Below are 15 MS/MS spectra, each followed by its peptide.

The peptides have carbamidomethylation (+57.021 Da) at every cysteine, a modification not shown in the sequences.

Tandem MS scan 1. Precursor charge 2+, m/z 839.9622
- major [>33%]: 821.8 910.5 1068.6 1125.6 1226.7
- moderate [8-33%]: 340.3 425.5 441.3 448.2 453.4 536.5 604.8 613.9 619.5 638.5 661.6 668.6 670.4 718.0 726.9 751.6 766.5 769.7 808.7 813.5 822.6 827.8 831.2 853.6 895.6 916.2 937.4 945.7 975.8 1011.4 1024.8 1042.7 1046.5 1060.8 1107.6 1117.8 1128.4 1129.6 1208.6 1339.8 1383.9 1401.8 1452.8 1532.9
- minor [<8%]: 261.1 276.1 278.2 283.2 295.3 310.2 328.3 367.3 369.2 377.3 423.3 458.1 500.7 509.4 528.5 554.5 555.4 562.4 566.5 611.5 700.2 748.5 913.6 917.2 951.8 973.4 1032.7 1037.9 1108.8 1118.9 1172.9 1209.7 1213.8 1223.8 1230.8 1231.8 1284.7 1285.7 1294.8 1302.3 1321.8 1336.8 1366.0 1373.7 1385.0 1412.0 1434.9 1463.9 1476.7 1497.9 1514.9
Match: ILLITGGTGSFGNAVMK
Estimated probability: 0.99
Modified residues: none
Calculated monoisotopic mass: 1677.9124 Da
Neutral mass: 1677.910 Da
Order not shown by the fragments: none
Assigned peaks: 1125.6 y12 | 1226.7 y13 | 910.5 y9 | 1068.6 y11 | 726.9 y15 2+ | 766.5 y7 | 619.5 y6 | 1117.8 b12 | 1208.6 y13-H2O | 751.6 b8-H2O | 853.6 y8 | 1011.4 y10 | 1339.8 y14 | 1107.6 y12-H2O | 670.4 y14 2+ | 340.3 b3 | 831.2 precursor-H2O 2+ | 769.7 b8 | 1042.7 b11-H2O | 1401.8 b15 | 613.9 y13 2+ | 1532.9 b16 | 1383.9 b15-H2O | 536.5 b5-H2O | 895.6 b10-H2O | 661.6 y14-H2O 2+ | 1060.8 b11 | 453.4 b4 | 668.6 b7 | 1452.8 y15 | 448.2 y4 | 425.5 a4 | 611.5 b6 | 554.5 b5 | 1514.9 b16-H2O | 1118.9 b12 isotope | 748.5 y7-H2O | 1032.7 a11 | 562.4 y5 | 913.6 b10 | 1284.7 b14-H2O | 377.3 y3 | 1213.8 b13-H2O | 1231.8 b13 | 278.2 y2 | 1321.8 y14-H2O | 261.1 y2-NH3

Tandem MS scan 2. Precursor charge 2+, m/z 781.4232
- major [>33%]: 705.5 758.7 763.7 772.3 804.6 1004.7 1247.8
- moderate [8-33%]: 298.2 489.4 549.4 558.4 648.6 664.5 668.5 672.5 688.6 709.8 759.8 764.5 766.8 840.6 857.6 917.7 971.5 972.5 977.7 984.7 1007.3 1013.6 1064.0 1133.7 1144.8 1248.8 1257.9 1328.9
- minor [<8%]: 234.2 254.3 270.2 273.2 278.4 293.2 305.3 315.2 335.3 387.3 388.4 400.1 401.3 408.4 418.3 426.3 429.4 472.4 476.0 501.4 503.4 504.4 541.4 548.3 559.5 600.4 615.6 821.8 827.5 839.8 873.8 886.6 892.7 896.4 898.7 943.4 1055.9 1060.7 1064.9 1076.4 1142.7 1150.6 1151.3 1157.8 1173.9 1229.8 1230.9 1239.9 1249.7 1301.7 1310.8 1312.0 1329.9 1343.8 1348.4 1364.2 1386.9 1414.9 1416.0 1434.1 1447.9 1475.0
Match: WKNESIVGVMLASK
Estimated probability: 0.99
Modified residues: none
Calculated monoisotopic mass: 1560.8334 Da
Neutral mass: 1560.832 Da
Order not shown by the fragments: S13-K14
Assigned peaks: 1247.8 y12 | 705.5 y7 | 772.3 precursor-H2O 2+ | 804.6 y8 | 1004.7 y10 | 688.6 y13 2+ | 1133.7 y11 | 917.7 y9 | 549.4 y5 | 298.2 b2-NH3 | 1013.6 b9 | 857.6 b7 | 1328.9 b12 | 840.6 b7-NH3 | 1248.8 y12 isotope | 1257.9 b11 | 558.4 b4 | 1144.8 b10 | 648.6 y6 | 315.2 b2 | 305.3 y3 | 886.6 a8 | 429.4 b3 | 541.4 b4-NH3 | 559.5 b4 isotope | 418.3 y4 | 1310.8 b12-H2O | 234.2 y2 | 1329.9 b12 isotope | 1312.0 b12-H2O isotope

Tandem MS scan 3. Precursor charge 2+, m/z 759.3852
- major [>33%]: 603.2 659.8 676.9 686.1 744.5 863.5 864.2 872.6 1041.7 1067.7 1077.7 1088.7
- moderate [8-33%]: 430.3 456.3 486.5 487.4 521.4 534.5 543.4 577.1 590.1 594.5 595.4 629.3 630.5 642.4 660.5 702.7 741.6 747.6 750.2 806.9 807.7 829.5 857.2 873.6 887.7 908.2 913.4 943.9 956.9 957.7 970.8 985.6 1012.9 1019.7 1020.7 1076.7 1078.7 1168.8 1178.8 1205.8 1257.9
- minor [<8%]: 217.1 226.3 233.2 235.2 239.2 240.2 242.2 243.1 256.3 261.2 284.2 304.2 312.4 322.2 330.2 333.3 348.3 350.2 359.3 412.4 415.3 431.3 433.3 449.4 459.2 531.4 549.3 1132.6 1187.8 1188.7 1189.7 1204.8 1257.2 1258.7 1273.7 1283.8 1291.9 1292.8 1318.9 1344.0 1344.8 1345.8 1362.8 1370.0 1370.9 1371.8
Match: MENQQILALESNK
Estimated probability: 0.90
Modified residues: none
Calculated monoisotopic mass: 1516.7555 Da
Neutral mass: 1516.756 Da
Order not shown by the fragments: M1-Q5, L7-L9, S11-N12
Assigned peaks: 1041.7 b9 | 744.5 b6 | 750.2 precursor-H2O 2+ | 1257.9 y11 or b11 | 887.7 y8 | 486.5 b4-NH3 | 233.2 a2 | 330.2 y3-H2O | 1371.8 b12 | 348.3 y3

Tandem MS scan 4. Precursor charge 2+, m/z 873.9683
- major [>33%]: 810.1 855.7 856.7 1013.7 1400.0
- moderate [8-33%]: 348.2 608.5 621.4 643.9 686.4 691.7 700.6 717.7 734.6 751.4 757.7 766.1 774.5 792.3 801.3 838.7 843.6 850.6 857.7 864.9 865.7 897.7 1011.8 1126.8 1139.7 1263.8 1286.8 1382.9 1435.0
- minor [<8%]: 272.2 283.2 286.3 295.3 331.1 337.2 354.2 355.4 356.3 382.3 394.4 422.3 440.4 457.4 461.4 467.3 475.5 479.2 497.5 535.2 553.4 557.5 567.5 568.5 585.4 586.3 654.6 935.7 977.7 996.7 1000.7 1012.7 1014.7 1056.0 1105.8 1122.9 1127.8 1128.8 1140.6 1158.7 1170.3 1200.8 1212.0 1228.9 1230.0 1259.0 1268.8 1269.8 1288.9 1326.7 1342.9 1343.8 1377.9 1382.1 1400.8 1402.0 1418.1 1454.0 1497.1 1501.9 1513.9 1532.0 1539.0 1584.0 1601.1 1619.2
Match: KALGNHIYNQFINSK
Estimated probability: 0.99
Modified residues: none
Calculated monoisotopic mass: 1745.9213 Da
Neutral mass: 1745.922 Da
Order not shown by the fragments: S14-K15
Assigned peaks: 810.1 y14 2+ | 1013.7 y8 | 1400.0 b12 | 734.6 b7 | 774.5 y13 2+ | 864.9 precursor-H2O 2+ | 1263.8 y10 | 801.3 b14 2+ or y14-H2O 2+ | 1126.8 y9 | 643.9 b11 2+ | 850.6 y7 | 717.7 b7-NH3 | 1139.7 b10 | 1286.8 b11 | 700.6 b12 2+ | 757.7 b13 2+ | 897.7 b8 | 608.5 y5 | 1011.8 b9 | 1382.9 b12-NH3 | 1435.0 y12 | 621.4 b6 | 1014.7 y8 isotope | 1269.8 b11-NH3 | 461.4 y4 | 1513.9 b13 | 1400.8 b12 isotope | 996.7 y8-NH3 | 467.3 b5-NH3 | 1377.9 y11 | 1127.8 y9 isotope | 1140.6 b10 isotope | 1268.8 b11-H2O | 1012.7 b9 isotope | 295.3 b3-H2O | 1584.0 b14-NH3

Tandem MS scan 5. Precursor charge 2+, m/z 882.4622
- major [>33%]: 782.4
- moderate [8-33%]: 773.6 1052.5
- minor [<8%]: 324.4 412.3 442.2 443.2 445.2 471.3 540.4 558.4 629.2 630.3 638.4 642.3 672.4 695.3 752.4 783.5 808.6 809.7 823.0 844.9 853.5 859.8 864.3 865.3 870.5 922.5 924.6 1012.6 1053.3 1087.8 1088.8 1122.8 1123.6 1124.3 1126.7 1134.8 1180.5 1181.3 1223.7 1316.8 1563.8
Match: TVPNETSLNLTFATAGK
Estimated probability: 0.90
Modified residues: none
Calculated monoisotopic mass: 1762.9101 Da
Neutral mass: 1762.910 Da
Order not shown by the fragments: T1-V2, P3-E5, S7-L8, N9-L10, T11-K17
Assigned peaks: 782.4 y15 2+ | 773.6 y15-H2O 2+ | 1052.5 b10-NH3 | 1223.7 y12 | 1122.8 y11 | 1563.8 y15 | 922.5 y9 | 823.0 y16-H2O 2+ | 695.3 y7 | 1123.6 y11 isotope

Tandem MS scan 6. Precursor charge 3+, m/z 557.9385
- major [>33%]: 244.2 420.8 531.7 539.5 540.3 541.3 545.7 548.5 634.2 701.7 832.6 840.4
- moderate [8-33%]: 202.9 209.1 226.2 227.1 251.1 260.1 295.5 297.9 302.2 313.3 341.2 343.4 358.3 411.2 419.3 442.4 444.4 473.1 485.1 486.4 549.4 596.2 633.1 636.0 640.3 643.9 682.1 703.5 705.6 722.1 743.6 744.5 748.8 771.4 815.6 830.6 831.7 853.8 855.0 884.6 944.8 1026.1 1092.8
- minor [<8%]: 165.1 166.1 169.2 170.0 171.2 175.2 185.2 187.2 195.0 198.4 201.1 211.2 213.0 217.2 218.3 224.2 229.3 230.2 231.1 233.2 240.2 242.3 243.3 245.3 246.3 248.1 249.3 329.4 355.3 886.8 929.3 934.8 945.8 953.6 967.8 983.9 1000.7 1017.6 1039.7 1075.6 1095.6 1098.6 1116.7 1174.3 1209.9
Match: ALSNLGFEPYFEER
Estimated probability: 0.95
Modified residues: none
Calculated monoisotopic mass: 1670.7940 Da
Neutral mass: 1670.794 Da
Order not shown by the fragments: A1-L2, S3-N4, L5-G6, F11-E13
Assigned peaks: 420.8 y6 2+ | 539.5 b6-NH3 | 244.2 a3 | 840.4 y6 | 832.6 b8 | 743.6 y5 | 643.9 y10 2+ | 703.5 b7 | 1092.8 b10 | 343.4 b7-H2O 2+ | 185.2 b2 | 1116.7 y8 | 175.2 y1

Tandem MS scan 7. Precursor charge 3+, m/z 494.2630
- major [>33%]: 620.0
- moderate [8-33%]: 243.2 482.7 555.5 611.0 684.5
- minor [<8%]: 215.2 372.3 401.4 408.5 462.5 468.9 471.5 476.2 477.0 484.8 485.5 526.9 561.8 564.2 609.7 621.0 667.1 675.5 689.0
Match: IEEGESQVHALLR
Estimated probability: 0.99
Modified residues: none
Calculated monoisotopic mass: 1479.7682 Da
Neutral mass: 1479.767 Da
Order not shown by the fragments: G4-E5, S6-V8, H9-R13
Assigned peaks: 620.0 y11 2+ | 684.5 y12 2+ | 611.0 y11-H2O 2+ | 555.5 y10 2+ | 243.2 b2 | 675.5 y12-H2O 2+ | 462.5 y8 2+ | 609.7 y5 | 372.3 b3

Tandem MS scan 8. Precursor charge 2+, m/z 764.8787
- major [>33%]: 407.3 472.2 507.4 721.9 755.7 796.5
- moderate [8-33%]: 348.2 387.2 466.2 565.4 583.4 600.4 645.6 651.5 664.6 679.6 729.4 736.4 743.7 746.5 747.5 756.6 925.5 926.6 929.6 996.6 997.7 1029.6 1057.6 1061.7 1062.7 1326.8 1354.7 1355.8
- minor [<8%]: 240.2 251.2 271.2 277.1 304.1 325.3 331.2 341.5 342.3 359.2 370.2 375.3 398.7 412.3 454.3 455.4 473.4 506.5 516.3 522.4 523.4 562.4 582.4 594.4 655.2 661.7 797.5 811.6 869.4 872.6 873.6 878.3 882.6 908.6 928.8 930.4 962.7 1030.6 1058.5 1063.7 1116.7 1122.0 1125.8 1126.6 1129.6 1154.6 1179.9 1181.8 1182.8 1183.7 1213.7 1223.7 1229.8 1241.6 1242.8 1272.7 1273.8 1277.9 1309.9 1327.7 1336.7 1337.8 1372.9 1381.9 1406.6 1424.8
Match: (-17.03)-QQFEAEGRQPSIR
Estimated probability: 0.99
Modified residues: cyclisation to pyroglutamate on the N-terminus
Calculated monoisotopic mass: 1527.7430 Da
Neutral mass: 1527.743 Da
Order not shown by the fragments: Q1-Q2, A5-E6, G7-R8
Assigned peaks: 755.7 precursor-H2O 2+ | 407.3 y7 2+ | 507.4 y9 2+ | 472.2 y4 or y8 2+ | 796.5 y7-NH3 | 1057.6 b9 | 1354.7 b12 | 600.4 y5 | 929.6 b8 | 996.6 y9-NH3 | 925.5 y8-NH3 | 1355.8 b12 isotope | 645.6 y11 2+ | 583.4 y5-NH3 | 997.7 y9-NH3 isotope | 1029.6 a9 | 387.2 b3 | 926.6 y8-NH3 isotope | 582.4 y5-H2O | 1058.5 b9 isotope | 1241.6 b11 | 797.5 y7-NH3 isotope | 516.3 b4 | 930.4 b8 isotope | 455.4 y4-NH3 | 1242.8 b11 isotope | 454.3 y4-H2O | 1223.7 b11-H2O | 370.2 b3-NH3 | 1336.7 b12-H2O | 375.3 y3 | 359.2 a3 | 271.2 y2-NH3 | 240.2 b2 | 1154.6 b10 | 1272.7 y11-NH3

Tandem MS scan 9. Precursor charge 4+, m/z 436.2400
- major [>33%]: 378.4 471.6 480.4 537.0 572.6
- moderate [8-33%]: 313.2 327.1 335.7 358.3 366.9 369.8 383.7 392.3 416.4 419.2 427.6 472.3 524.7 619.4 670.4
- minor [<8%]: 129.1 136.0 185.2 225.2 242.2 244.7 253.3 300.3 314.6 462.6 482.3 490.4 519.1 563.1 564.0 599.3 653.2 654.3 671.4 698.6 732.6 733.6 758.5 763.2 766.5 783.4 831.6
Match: GLHYQALQVLHTYAK
Estimated probability: 0.99
Modified residues: none
Calculated monoisotopic mass: 1740.9311 Da
Neutral mass: 1740.931 Da
Order not shown by the fragments: G1-L2, H3-Q5, T12-K15
Assigned peaks: 480.4 y8 2+ | 537.0 y9 2+ | 572.6 y10 2+ | 416.4 y7 2+ | 670.4 b6 | 392.3 b7 2+ | 619.4 y5 | 358.3 y9 3+ | 524.7 y13 3+ | 366.9 y6 2+ | 335.7 b6 2+ | 300.3 b5 2+ | 599.3 b5 | 671.4 b6 isotope | 136.0 immonium Y | 732.6 y6 | 482.3 y4 | 783.4 b7 | 733.6 y6 isotope | 831.6 y7

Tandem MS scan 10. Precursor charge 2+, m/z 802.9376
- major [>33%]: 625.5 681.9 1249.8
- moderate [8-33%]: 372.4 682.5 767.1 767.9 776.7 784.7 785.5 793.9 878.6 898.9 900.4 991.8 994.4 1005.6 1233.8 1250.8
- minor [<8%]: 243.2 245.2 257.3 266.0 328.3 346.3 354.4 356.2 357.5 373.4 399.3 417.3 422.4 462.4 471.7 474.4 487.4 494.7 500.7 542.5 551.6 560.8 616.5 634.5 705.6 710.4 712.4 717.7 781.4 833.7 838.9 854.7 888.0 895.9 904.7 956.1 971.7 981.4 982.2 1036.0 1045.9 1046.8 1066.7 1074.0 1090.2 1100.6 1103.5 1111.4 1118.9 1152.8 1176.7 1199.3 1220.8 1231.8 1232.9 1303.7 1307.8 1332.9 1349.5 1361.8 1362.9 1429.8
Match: EILPFTAQAFDPKK
Estimated probability: 0.99
Modified residues: none
Calculated monoisotopic mass: 1603.8610 Da
Neutral mass: 1603.861 Da
Order not shown by the fragments: E1-I2, P12-K14
Assigned peaks: 625.5 y11 2+ | 1249.8 y11 | 681.9 y12 2+ | 793.9 precursor-H2O 2+ | 372.4 y3 | 900.4 b8 | 1005.6 y9 | 1233.8 b11 | 1250.8 y11 isotope | 833.7 y7 | 904.7 y8 | 705.6 y6 | 634.5 y5 | 487.4 y4 | 971.7 b9 | 1362.9 y12 | 1152.8 y10 | 373.4 y3 isotope | 328.3 a3 | 1100.6 b10-H2O | 1231.8 y11-H2O | 356.2 b3

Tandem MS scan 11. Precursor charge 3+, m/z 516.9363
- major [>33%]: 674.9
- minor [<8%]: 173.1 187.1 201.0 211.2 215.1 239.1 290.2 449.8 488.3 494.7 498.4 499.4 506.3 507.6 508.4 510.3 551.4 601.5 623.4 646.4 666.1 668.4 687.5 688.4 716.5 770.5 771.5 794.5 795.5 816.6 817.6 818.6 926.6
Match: SIGYKDDFLSYLK
Estimated probability: 0.90
Modified residues: none
Calculated monoisotopic mass: 1547.7872 Da
Neutral mass: 1547.787 Da
Order not shown by the fragments: S1-I2, G3-D7, S10-K13
Assigned peaks: 674.9 y11 2+ | 510.3 y4 | 173.1 a2 | 623.4 y5 | 201.0 b2 | 770.5 y6

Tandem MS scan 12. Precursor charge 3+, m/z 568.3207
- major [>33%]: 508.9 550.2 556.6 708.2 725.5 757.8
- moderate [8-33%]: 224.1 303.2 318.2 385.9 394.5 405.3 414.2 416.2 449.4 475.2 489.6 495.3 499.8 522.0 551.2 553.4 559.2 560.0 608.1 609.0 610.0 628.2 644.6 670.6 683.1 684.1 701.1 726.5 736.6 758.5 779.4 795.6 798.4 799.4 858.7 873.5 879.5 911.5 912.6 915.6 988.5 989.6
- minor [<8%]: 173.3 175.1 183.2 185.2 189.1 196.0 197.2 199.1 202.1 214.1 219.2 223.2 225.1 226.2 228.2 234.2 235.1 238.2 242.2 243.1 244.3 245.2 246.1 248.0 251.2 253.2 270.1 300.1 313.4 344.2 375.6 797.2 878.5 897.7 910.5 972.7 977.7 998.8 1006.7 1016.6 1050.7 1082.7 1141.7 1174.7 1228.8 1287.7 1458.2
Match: VNGGFIVTGGSANLLGVK
Estimated probability: 0.99
Modified residues: none
Calculated monoisotopic mass: 1701.9414 Da
Neutral mass: 1701.940 Da
Order not shown by the fragments: V1-F5, I6-V7, G10-S11, A12-L14, G16-V17
Assigned peaks: 508.9 y11 2+ | 644.6 b14 2+ | 736.6 y16-H2O 2+ | 701.1 b15 2+ | 858.7 y9 | 915.6 y10 | 522.0 b12-H2O 2+ | 779.4 b17 2+ | 449.4 y10-H2O 2+ | 303.2 y3 | 499.8 y11-H2O 2+ | 475.2 b5 | 989.6 b11 | 495.3 b11 2+ | 414.2 b9-H2O 2+ | 416.2 y4 | 196.0 b2-H2O | 300.1 a4 | 1016.6 y11 | 1287.7 b14 | 253.2 b3-H2O | 243.1 a3 | 1228.8 y13

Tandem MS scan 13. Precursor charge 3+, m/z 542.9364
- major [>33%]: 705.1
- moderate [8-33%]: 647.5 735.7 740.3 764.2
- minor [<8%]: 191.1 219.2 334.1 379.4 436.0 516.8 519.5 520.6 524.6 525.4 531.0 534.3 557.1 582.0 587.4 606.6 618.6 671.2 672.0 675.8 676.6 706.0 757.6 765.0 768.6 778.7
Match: AFDMDVLYTGPNRK
Estimated probability: 0.90
Modified residues: none
Calculated monoisotopic mass: 1625.7872 Da
Neutral mass: 1625.787 Da
Order not shown by the fragments: V6-K14
Assigned peaks: 705.1 y12 2+ | 647.5 y11 2+ | 582.0 y10 2+ | 778.7 y13 2+ | 219.2 b2 | 191.1 a2 | 524.6 y9 2+

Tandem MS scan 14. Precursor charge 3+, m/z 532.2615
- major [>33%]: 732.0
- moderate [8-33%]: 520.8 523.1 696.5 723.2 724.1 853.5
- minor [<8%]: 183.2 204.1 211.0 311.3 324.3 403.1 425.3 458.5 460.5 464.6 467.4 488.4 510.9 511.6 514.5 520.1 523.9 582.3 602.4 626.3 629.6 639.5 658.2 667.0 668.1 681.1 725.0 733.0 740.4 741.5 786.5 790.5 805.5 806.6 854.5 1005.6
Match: SKLESLFKDDNGGAN
Estimated probability: 0.99
Modified residues: none
Calculated monoisotopic mass: 1593.7635 Da
Neutral mass: 1593.763 Da
Order not shown by the fragments: S1-L6, K8-N11
Assigned peaks: 732.0 b14 2+ | 696.5 b13 2+ | 723.2 b14-H2O 2+ | 639.5 b11 2+ | 658.2 b6 | 805.5 b7 | 806.6 b7 isotope

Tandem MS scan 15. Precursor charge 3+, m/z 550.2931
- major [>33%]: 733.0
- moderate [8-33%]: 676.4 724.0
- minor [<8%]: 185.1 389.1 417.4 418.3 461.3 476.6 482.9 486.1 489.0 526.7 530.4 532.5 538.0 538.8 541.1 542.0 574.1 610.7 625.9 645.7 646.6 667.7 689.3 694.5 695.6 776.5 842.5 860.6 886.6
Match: AILTNNGDKNFVTNK
Estimated probability: 0.90
Modified residues: none
Calculated monoisotopic mass: 1647.8580 Da
Neutral mass: 1647.857 Da
Order not shown by the fragments: A1-I2, N5-K15
Assigned peaks: 733.0 y13 2+ | 676.4 y12 2+ | 724.0 y13-H2O 2+ | 489.0 y13 3+ | 625.9 y11 2+

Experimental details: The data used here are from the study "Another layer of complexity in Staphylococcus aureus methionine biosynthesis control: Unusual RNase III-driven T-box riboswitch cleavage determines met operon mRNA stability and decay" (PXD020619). Organism: Staphylococcus aureus subsp. aureus str. Newman. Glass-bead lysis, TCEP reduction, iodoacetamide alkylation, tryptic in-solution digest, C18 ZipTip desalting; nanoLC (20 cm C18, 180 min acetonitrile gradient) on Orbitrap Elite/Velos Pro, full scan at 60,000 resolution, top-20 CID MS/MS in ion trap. Enzyme: trypsin. The fragment scans are low resolution (about ±0.5 m/z).